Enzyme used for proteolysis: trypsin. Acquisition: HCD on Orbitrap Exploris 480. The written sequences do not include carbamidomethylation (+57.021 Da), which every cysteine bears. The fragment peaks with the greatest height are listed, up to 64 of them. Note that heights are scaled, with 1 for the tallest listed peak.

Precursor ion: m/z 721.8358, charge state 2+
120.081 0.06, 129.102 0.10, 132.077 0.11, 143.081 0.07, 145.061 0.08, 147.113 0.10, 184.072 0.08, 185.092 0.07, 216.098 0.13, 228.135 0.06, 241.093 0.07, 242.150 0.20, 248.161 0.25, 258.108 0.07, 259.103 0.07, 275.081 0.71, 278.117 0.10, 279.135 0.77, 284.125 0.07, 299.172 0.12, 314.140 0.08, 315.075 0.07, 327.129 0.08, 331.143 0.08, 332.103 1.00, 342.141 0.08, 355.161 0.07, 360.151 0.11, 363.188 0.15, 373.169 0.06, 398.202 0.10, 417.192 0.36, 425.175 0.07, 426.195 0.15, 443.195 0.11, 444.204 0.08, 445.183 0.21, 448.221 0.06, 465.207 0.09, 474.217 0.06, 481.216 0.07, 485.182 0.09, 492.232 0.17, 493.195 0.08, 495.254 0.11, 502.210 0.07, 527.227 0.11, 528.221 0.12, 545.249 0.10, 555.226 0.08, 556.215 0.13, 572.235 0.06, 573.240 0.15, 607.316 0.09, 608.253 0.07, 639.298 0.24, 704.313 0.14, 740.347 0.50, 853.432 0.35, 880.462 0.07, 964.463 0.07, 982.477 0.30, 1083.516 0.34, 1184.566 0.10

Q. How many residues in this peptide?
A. 13 amino acid residues.

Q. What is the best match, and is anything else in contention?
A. GSNTTEITFEDTK
Estimated probability: 99%

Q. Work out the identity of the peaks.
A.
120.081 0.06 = imm(F), 129.102 0.10 = y(1)-H2O, 132.077 0.11 = none, 143.081 0.07 = none, 145.061 0.08 = b(2), 147.113 0.10 = y(1), 184.072 0.08 = none, 185.092 0.07 = none, 216.098 0.13 = none, 228.135 0.06 = none, 241.093 0.07 = b(3)-H2O, 242.150 0.20 = none, 248.161 0.25 = y(2), 258.108 0.07 = none, 259.103 0.07 = b(3), 275.081 0.71 = none, 278.117 0.10 = none, 279.135 0.77 = none, 284.125 0.07 = none, 299.172 0.12 = none, 314.140 0.08 = none, 315.075 0.07 = none, 327.129 0.08 = none, 331.143 0.08 = none, 332.103 1.00 = none, 342.141 0.08 = b(4)-H2O, 355.161 0.07 = none, 360.151 0.11 = b(4), 363.188 0.15 = y(3), 373.169 0.06 = none, 398.202 0.10 = none, 417.192 0.36 = none, 425.175 0.07 = none, 426.195 0.15 = none, 443.195 0.11 = b(5)-H2O, 444.204 0.08 = none, 445.183 0.21 = none, 448.221 0.06 = none, 465.207 0.09 = none, 474.217 0.06 = y(4)-H2O, 481.216 0.07 = none, 485.182 0.09 = none, 492.232 0.17 = y(4), 493.195 0.08 = internal TFED, 495.254 0.11 = none, 502.210 0.07 = none, 527.227 0.11 = none, 528.221 0.12 = none, 545.249 0.10 = none, 555.226 0.08 = none, 556.215 0.13 = none, 572.235 0.06 = b(6)-H2O, 573.240 0.15 = none, 607.316 0.09 = none, 608.253 0.07 = none, 639.298 0.24 = y(5), 704.313 0.14 = none, 740.347 0.50 = y(6), 853.432 0.35 = y(7), 880.462 0.07 = none, 964.463 0.07 = y(8)-H2O, 982.477 0.30 = y(8), 1083.516 0.34 = y(9), 1184.566 0.10 = y(10)

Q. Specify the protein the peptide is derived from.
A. Complex I assembly factor ACAD9, mitochondrial (acad9, Q1ED16), residues 277 to 289.

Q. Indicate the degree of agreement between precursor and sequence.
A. m/z calculated: 721.8359. Resulting error: -0.2 ppm.